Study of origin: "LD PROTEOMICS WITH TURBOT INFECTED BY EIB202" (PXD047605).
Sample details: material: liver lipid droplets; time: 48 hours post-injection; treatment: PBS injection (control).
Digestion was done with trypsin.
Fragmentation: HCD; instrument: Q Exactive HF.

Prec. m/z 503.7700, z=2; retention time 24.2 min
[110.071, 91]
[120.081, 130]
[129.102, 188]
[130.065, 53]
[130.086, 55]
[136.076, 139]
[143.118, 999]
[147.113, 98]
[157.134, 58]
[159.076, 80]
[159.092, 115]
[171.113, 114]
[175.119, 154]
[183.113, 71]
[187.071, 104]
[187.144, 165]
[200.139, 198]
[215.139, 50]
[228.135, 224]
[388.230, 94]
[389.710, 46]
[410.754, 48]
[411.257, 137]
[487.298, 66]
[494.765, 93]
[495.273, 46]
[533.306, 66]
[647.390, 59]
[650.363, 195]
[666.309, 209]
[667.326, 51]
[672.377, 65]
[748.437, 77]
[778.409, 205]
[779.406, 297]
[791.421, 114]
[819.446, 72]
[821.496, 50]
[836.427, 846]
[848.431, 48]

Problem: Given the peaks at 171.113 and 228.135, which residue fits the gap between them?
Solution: The gap equals 57.022 and corresponds to glycine (G), which has a residue mass of 57.021.

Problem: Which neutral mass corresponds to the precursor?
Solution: Using (m/z − 1.00728) × 2, the mass is 1005.525 Da.

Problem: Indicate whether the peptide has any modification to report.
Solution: Nope.

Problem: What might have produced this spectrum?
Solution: GIGEYVNVR
Certainty: 0.99

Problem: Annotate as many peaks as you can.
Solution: 175.12 is y1, 388.23 is y3, 487.30 is y4, 650.36 is y5, 779.41 is y6, 836.43 is y7, 171.11 is b2, 228.14 is b3, 143.12 is a2, 200.14 is a3, 494.77 is p-H2O(2+), 159.08 is int(GE-CO), 187.07 is int(GE), 136.08 is imm. Y

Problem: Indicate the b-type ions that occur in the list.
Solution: b2 and b3.

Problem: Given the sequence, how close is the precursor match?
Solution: The expected m/z is 503.7694, making the error +1.1 ppm.

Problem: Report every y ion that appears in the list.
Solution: y1, y3, y4, y5, y6 and y7.

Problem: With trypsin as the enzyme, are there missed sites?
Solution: There are none.